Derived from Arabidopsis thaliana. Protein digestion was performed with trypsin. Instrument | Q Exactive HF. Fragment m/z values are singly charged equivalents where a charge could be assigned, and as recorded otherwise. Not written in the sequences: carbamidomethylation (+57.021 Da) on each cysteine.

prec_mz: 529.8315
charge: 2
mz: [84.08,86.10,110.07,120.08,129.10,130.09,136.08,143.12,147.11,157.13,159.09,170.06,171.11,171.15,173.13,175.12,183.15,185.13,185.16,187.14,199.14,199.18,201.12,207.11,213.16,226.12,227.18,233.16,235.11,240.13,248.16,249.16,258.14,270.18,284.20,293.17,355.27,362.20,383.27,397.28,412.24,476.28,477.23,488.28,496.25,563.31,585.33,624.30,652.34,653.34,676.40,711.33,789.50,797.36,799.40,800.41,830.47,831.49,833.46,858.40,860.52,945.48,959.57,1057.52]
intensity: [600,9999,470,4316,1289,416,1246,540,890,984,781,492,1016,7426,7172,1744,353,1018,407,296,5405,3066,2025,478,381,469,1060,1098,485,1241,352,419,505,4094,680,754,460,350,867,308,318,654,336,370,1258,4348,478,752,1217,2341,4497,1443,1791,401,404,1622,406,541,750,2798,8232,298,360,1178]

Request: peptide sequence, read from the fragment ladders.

Precursor record: m/z 529.8315 | charge 2+ | neutral mass 1057.648 Da.

For the y series, read from the C-terminus and start from water plus a proton (19.018):
y1 175.12: +156.10 = R
y 476.28: +301.16 = residues not identified by this step
y 563.31: +87.03 = S
y 676.40: +113.09 = L/I
y 860.52: +184.12 = a mass that would fit A + L/I
Last y ion to MH+: 198.14 = tentatively V + V

b series read N-terminus first; origin at a proton (1.007):
b2 199.14: +198.13 = tentatively V + V
b3 270.18: +71.04 = A
b4 383.27: +113.09 = L/I

What the steps support is (198.13 Da)ALLS(301.16 Da)R; they leave the rest open. Read L as L or I.

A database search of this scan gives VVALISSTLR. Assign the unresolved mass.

198.13: VV, 198.137 by calculation
301.16: STL, 301.164 by calculation
Its calculated mass is 1057.650 Da, and the precursor gives 1057.648.

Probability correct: 99%
Marked peaks: 86.10 (imm L/I), 143.12 (internal-VA-CO), 157.13 (internal-AL-CO), 171.11 (internal-VA), 171.15 (a2), 173.13 (internal-IS-CO), 175.12 (y1), 185.13 (internal-AL), 199.14 (b2), 199.18 (internal-LI-CO), 201.12 (internal-IS), 227.18 (internal-LI), 270.18 (b3), 284.20 (internal-VAL), 355.27 (a4), 383.27 (b4), 397.28 (internal-VALI), 476.28 (y4), 563.31 (y5), 676.40 (y6), 860.52 (y8)